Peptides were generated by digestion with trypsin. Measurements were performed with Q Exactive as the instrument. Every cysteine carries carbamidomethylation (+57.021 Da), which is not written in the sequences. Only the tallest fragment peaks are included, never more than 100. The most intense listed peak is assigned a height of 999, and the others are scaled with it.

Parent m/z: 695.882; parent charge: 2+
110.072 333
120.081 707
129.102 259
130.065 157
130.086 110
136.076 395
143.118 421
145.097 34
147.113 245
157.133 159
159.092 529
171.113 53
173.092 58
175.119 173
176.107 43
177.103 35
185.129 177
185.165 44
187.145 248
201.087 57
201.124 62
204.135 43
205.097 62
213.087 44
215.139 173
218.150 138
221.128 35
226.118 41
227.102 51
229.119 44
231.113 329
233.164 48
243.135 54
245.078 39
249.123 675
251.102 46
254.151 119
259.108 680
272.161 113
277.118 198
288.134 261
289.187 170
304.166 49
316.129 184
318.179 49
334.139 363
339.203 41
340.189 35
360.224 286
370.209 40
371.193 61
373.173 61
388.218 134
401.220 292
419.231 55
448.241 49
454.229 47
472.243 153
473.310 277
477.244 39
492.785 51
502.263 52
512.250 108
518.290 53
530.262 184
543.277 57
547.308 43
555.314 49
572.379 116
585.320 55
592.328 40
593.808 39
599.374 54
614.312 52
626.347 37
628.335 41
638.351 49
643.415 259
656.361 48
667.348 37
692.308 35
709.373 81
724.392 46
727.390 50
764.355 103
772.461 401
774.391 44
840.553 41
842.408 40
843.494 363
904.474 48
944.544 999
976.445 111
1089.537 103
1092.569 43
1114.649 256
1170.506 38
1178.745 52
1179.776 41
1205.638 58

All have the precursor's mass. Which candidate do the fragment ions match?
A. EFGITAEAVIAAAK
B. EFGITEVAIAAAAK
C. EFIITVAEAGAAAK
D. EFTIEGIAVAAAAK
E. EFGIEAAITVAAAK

Answer: A
The b and y ions that match come to 13 for A, 9 for B, 6 for C, 6 for D and 8 for E.

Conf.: secure, 99%
Annotated peaks:
y1	147.113
y2	218.150
y3	289.187
y4	360.224
y5	473.310
y6	572.379
y7	643.415
y8	772.461
y9	843.494
y10	944.544
y12	1114.649
b2	277.118
b3	334.139
y1-H2O	129.102
y1-NH3	130.086
y2-NH3	201.124
y3-NH3	272.161
b2-H2O	259.108
b3-H2O	316.129
b5-H2O	530.262
a2	249.123
internal GI-CO	143.118
internal TA-CO	145.097
internal IA-CO	157.133
internal GI	171.113
internal TA	173.092
internal FG-CO	177.103
internal IA	185.129
internal IT-CO	187.145
internal AE	201.087
internal FG	205.097
internal IT	215.139
internal FGI	318.179
internal AEAV	371.193
internal TAEA	373.173
internal FGIT	419.231
imm(F)	120.081